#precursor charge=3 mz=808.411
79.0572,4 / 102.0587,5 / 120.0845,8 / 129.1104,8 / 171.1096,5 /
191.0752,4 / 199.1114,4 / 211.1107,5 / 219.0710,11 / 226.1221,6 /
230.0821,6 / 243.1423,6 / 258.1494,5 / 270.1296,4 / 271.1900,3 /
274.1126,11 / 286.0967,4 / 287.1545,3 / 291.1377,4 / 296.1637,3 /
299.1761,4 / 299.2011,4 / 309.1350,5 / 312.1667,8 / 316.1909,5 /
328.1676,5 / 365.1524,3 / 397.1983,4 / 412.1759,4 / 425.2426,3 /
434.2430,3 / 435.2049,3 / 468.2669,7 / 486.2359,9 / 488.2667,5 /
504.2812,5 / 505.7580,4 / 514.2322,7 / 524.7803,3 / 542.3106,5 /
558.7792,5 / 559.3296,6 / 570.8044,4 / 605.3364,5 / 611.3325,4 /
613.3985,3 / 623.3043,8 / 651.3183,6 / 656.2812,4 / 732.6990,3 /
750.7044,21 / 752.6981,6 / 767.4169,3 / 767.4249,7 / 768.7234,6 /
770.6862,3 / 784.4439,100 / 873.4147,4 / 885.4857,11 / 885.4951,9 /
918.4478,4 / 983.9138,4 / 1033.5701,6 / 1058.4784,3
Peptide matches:
#1 AGNDGVKFETVSGEFTPQEIAAR	90%
Modifications: none
Elemental formula: C105H163N29O37
Theoretical neutral mass: 2422.1765 Da
Intensity explained: 41%
Cleavages seen: 5 of 22
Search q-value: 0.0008
Stretches of unproven order: A1-V6, K7-E9, T10-F15, P17-Q18, E19-R23
Matched peaks: 102.0587 is Imm-E, 120.0845 is Imm-F, 274.1126 is int. SGE, 434.2430 is y(8)-H2O++, 486.2359 is a(6)+, 514.2322 is b(6)+, 542.3106 is y(5)-NH3+, 559.3296 is y(5)+, 623.3043 is b(13)-NH3++, 767.4169 is y(7)-NH3+, 784.4439 is y(7)+, 885.4857 is y(8)+, 918.4478 is b(9)+

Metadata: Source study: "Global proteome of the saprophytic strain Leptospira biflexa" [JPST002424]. Sample conditions: organism: Leptospira biflexa; strain: serovar Patoc strain Patoc 1 (Paris); fraction: gel section 9. The proteins were cleaved with trypsin. Spectrometer: Q Exactive.